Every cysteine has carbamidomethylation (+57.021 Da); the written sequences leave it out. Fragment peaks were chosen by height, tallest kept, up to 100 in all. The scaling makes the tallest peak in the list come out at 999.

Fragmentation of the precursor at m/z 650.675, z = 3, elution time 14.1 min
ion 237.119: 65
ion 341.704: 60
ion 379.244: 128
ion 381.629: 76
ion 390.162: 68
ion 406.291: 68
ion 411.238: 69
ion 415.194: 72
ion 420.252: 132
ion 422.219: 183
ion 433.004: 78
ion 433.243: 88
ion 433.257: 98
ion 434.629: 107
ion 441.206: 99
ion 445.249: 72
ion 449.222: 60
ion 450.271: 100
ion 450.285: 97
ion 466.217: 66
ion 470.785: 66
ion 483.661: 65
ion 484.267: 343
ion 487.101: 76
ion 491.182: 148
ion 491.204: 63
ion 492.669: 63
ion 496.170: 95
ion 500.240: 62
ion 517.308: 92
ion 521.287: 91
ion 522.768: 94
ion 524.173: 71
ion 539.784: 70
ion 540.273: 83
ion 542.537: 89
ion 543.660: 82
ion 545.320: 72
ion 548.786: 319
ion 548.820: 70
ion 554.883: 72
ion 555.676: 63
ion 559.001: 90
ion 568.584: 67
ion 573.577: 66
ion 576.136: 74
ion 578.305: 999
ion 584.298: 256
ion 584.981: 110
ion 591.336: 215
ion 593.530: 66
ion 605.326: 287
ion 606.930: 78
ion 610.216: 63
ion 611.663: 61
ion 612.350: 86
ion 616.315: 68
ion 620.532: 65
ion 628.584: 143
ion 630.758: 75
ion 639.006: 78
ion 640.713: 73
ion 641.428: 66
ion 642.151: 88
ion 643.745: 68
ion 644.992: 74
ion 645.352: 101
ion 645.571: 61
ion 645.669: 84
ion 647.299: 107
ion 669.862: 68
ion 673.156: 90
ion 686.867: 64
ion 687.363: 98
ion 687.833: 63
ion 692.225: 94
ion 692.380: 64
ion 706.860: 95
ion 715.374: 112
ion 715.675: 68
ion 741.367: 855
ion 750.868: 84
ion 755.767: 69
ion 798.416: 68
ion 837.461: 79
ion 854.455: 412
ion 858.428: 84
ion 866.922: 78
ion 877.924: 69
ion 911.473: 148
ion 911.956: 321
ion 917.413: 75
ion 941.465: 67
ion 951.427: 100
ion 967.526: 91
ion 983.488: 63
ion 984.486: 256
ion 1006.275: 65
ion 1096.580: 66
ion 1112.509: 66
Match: KAHLKPYEEIYGVSSTK (0.99)
Modifications: none | Elemental formula: C89H140N22O27 | Calculated monoisotopic mass: 1949.0258 Da | Bonds covered: 9 of 16 | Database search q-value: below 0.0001
Fragment matches: {"internal HLK": 379.244, "internal PYE": 390.162, "b7-NH3²⁺": 411.238, "y4": 422.219, "internal IYGV": 433.243, "b4-NH3": 433.257, "b4": 450.285, "b8²⁺": 484.267, "y5": 521.287, "b9-H2O²⁺": 539.784, "b9-NH3²⁺": 540.273, "b9²⁺": 548.786, "y6": 578.305, "y15³⁺": 584.298, "b10²⁺": 605.326, "precursor-NH3³⁺": 644.992, "b11²⁺": 686.867, "b11²⁺ iso1": 687.363, "b12-NH3²⁺": 706.860, "b12²⁺": 715.374, "y7": 741.367, "y13²⁺": 750.868, "y14-H2O²⁺": 798.416, "y8": 854.455, "y16²⁺": 911.473, "b8": 967.526, "y9": 983.488, "b9": 1096.580}

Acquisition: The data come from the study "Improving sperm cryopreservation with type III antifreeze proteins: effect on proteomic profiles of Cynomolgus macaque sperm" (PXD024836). enzyme=trypsin. Data acquired on timsTOF Pro.